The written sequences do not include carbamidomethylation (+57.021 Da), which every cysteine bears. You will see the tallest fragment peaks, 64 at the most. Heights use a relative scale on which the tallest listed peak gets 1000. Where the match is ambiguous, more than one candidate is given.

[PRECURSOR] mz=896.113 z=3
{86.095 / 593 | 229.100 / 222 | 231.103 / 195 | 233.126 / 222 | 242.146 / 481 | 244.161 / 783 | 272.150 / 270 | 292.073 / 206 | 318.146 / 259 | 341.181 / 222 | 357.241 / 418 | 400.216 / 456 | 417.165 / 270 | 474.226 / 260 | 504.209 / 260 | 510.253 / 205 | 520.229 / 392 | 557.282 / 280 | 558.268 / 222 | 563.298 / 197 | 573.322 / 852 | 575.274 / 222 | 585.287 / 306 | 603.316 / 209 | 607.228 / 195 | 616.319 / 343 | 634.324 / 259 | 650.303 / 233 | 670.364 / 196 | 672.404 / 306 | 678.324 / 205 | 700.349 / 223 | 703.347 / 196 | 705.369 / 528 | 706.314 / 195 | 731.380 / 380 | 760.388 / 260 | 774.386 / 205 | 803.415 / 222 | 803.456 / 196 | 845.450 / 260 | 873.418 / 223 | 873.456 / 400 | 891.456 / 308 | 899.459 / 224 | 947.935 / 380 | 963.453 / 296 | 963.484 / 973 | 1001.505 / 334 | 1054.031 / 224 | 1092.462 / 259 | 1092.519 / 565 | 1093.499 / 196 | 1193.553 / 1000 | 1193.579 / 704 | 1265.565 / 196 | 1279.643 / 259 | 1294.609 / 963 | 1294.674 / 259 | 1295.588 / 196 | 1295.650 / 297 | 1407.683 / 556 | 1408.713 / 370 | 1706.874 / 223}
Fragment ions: 86.095: imm. L/I, 244.161: y2+, 318.146: int(GLM(ox)), 400.216: b4+, 573.322: y5+, 616.319: b6-H2O+, 634.324: b6+, 672.404: y6+, 705.369: b7+, 774.386: b8-H2O+, 873.456: b9-H2O+, 891.456: b9+, 963.453: y8+, 1001.505: b11-H2O+, 1092.519: y9+, 1193.553: y10+, 1279.643: b13+, 1294.609: y11+, 1407.683: y12+
Match: SALQYAASVAGLM(ox)ITTECMVTDLPK
Est. probability: 99%
Other contenders: none found
Molecular formula: C115H192N28O39S3 | Calculated monoisotopic mass: 2685.3064 Da | Matched intensity: 42% | Bond coverage: 12 of 24 | Protein's organism: Escherichia coli | Measured neutral mass: 2685.317 Da

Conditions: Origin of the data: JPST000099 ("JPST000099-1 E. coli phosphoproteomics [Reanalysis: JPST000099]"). Species: Escherichia coli. The sample: extract: phosphopeptide enrichment. The proteins underwent trypsin digestion. The data come from TripleTOF 5600.